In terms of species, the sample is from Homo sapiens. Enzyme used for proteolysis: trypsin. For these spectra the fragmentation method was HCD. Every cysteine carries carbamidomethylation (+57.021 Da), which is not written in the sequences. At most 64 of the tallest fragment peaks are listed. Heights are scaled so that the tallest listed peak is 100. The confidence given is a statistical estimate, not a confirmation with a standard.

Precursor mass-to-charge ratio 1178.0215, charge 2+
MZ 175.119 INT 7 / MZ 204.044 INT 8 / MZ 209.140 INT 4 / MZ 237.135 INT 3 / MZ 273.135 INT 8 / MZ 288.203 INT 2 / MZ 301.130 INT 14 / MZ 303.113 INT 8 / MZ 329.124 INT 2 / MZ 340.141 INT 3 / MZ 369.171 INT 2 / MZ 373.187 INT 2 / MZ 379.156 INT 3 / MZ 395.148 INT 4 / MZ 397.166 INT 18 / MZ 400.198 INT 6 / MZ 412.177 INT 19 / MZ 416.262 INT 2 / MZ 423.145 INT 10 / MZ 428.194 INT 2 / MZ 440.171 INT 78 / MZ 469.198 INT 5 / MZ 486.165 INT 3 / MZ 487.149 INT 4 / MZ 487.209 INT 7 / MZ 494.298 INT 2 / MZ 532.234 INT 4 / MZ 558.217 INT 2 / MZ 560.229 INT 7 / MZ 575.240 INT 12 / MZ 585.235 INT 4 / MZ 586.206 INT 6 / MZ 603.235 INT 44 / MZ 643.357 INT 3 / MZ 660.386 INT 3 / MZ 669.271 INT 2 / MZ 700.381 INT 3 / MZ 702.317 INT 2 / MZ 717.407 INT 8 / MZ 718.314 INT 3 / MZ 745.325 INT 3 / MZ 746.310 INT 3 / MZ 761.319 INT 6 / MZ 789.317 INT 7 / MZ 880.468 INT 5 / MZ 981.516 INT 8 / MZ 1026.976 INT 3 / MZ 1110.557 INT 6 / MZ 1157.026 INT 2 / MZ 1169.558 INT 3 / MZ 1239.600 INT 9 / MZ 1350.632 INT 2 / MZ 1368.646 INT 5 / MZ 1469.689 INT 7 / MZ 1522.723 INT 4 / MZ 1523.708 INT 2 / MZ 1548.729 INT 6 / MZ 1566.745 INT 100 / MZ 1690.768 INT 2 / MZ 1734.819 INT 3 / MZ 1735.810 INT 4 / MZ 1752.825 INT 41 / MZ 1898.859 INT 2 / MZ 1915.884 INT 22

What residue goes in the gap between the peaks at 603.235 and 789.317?
Delta = 186.082; match: tryptophan (W) (residue mass 186.079).

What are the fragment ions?
1566.745 = y13; 440.171 = b3; 603.235 = b4; 1752.825 = y14; 1915.884 = y15; 412.177 = a3; 301.130 = internal HY; 575.240 = a4; 1239.600 = y10; 981.516 = y8; 717.407 = y6; 204.044 = b1; 303.113 = b2; 273.135 = internal HY-CO; 175.119 = y1; 789.317 = b5; 487.209 = internal HYW; 1469.689 = y12; 400.198 = internal VHY; 1110.557 = y9; 1548.729 = y13-H2O; 761.319 = a5; 880.468 = y7; 1368.646 = y11; 209.140 = internal VH-CO; 1735.810 = y14-NH3; 660.386 = y5; 700.381 = y6-NH3; 1734.819 = y14-H2O; 1026.976 = y16 2+; 643.357 = y5-NH3; 237.135 = internal VH; 288.203 = y2; 373.187 = internal PFQ; 416.262 = y3; 1898.859 = y15-NH3; 1350.632 = y11-H2O

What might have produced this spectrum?
(+43.01)-CVHYWPTEEETYGPFQIR
Confidence: 90%
Alternative assignments: none found